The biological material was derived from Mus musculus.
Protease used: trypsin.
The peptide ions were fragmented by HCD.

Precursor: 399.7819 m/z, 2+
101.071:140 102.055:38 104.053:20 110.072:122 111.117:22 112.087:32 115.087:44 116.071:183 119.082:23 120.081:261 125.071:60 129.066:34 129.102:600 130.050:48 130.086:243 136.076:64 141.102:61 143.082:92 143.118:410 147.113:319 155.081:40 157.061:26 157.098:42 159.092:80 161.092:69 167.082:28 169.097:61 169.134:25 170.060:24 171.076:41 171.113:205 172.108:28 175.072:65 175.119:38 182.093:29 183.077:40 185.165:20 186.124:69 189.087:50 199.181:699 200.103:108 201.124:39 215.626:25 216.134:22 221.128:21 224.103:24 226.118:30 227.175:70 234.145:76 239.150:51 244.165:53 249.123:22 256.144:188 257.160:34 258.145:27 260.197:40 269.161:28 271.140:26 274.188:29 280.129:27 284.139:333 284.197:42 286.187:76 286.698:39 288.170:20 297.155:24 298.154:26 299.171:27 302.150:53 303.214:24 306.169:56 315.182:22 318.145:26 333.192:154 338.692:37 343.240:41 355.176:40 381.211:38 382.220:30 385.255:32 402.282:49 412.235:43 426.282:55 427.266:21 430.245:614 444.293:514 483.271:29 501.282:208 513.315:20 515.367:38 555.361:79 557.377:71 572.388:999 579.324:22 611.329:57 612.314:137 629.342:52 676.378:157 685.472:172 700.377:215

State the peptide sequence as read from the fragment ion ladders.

Given a precursor m/z of 399.7819 and a charge of 2+, the neutral mass equals 797.549 Da.

y series read C-terminus first; origin at water plus a proton (19.018):
y1 147.113: +128.095 = K
y2 303.214: +156.101 = R
y3 402.282: +99.068 = V
y4 515.367: +113.085 = L/I
y5 572.388: +57.021 = G
y6 685.472: +113.084 = L/I
Step from the final y ion to the whole peptide (MH+): 113.08 = L/I

The b series goes from the N-terminus, and its starting value is a proton (1.007):
b2 227.175: +226.168 = perhaps L/I + L/I
b3 284.197: +57.022 = G

Assigned peptide LIGLVRK, theoretical mass 797.549 Da. Caveat: nothing in these steps tells L from I.

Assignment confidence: 0.99
Fragment assignments: 572.388 y5; 199.181 a2; 129.102 y1-H2O; 147.113 y1; 130.086 y1-NH3; 685.472 y6; 555.361 y5-NH3; 286.187 y2-NH3; 227.175 b2; 426.282 internal-GLVR; 402.282 y3; 284.197 b3; 343.240 y6 2+; 286.698 y5 2+; 515.367 y4; 112.087 imm(R-NH3); 385.255 y3-NH3; 303.214 y2